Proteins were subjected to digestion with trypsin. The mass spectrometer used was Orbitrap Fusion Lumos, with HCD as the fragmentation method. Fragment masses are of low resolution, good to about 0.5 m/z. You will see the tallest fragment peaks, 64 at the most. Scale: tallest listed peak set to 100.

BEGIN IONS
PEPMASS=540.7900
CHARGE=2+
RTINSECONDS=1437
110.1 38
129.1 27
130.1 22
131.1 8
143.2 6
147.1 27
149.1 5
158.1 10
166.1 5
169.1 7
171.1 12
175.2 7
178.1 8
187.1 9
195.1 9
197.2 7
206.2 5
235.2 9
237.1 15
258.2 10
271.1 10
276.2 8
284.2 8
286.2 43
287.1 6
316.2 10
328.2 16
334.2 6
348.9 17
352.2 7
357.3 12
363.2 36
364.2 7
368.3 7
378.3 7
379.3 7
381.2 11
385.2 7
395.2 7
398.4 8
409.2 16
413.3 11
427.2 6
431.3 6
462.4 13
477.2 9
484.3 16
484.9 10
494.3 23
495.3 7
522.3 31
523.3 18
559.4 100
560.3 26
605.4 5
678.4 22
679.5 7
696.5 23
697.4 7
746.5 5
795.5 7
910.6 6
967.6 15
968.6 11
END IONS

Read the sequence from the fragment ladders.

The 2+ precursor ion, m/z 540.7900, has neutral mass 1079.565 Da.

y ladder from the C-terminus, baseline water + proton = 19.018:
y1 147.1: +128.1 = K/Q
y2 276.2: +129.1 = E
y3 363.2: +87.0 = S
y4 462.4: +99.2 = V
y5 559.4: +97.0 = P
y6 696.5: +137.1 = H
y7 795.5: +99.0 = V
y8 910.6: +115.1 = D
y9 967.6: +57.0 = G
What remains between the final y ion and the whole peptide (MH+)? 113.0 = L/I

b series read N-terminus first; origin at a proton (1.007):
b2 171.1: +170.1 = possibly A + V, or G + L/I (order not shown)
b3 286.2: +115.1 = D
b4 385.2: +99.0 = V
b5 522.3: +137.1 = H

The spectrum is assigned to LGDVHPVSEK, calculated mass 1079.561 Da. The masses do not tell L from I or K from Q, so that choice is not read from the ladders.

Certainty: very strong
Assigned peaks:
imm. H	110.1
y1-H2O	129.1
a2	143.2
y1	147.1
b2	171.1
a3 or y2-H2O	258.2
y2	276.2
b3	286.2
y6++	348.9
a4	357.3
y3	363.2
y3 M+1	364.2
b4-NH3	368.3
b4	385.2
y7++	398.4
y4	462.4
y9++	484.3
a5	494.3
b5	522.3
y5	559.4
y5 M+1	560.3
y6-H2O	678.4
y6-H2O M+1	679.5
y6	696.5
y6 M+1	697.4
y7	795.5
y8	910.6
y9	967.6
y9 M+1	968.6